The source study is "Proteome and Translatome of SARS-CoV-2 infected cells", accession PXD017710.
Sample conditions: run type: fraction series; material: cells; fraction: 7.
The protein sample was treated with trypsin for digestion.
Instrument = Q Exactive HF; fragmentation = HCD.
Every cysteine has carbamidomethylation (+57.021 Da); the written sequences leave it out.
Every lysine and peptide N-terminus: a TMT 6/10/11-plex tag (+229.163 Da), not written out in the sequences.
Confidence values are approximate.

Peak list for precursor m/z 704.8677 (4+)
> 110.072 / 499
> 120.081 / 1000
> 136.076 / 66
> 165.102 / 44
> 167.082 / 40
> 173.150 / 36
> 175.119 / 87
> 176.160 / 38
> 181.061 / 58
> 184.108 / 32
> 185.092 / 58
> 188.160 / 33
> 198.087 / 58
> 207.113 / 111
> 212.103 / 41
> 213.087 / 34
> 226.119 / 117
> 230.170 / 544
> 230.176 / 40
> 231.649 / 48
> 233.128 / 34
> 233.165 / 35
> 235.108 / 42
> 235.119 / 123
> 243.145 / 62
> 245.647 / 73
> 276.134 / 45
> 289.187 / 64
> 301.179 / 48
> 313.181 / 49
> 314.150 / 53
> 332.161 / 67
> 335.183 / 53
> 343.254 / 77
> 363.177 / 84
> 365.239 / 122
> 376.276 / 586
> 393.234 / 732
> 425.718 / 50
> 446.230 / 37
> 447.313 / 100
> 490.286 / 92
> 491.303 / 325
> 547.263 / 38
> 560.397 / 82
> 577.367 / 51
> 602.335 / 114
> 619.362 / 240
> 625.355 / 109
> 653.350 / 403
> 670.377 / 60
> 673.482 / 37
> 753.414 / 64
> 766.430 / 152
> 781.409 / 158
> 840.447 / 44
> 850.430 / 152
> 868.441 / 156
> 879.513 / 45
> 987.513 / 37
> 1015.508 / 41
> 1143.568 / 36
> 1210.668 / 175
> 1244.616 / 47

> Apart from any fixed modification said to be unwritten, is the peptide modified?
No.

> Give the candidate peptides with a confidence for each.
YPYQSFQTPQHPSFLFQDK (prob. 0.99)

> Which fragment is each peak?
imm. H = 110.07 | imm. F = 120.08 | imm. Y = 136.08 | int PS-H2O = 167.08 | int PS = 185.09 | int SF-CO = 207.11 | int PQ = 226.12 | tag ion = 230.17 | int SF = 235.11 | int HP = 235.12 | int FQ = 276.13 | y3-H2O++ = 301.18 | int PSF-H2O = 314.15 | int PSF = 332.16 | int PQH = 363.18 | a1+ = 365.24 | y1+ = 376.28 | b1+ = 393.23 | b2+ = 490.29 | y2+ = 491.30 | int PQHPS = 547.26 | y3-NH3+ = 602.34 | y3+ = 619.36 | a3+ = 625.36 | b3+ = 653.35 | a4+ = 753.41 | y4+ = 766.43 | b4+ = 781.41 | a5+ = 840.45 | b5-H2O+ = 850.43 | b5+ = 868.44 | y5+ = 879.51 | a6+ = 987.51 | b6+ = 1015.51 | b7+ = 1143.57 | y8+ = 1210.67 | b8+ = 1244.62

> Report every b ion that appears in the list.
b1, b2, b3, b4, b5, b6, b7 and b8.

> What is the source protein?
Galectin-3-binding protein (LGALS3BP, Q08380), residues 456 to 474.

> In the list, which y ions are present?
y1, y2, y3, y4, y5 and y8.

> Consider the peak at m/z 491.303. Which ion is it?
The identity of the m/z 491.303 peak is y2+: the last 2 residues (DK), charge 1+.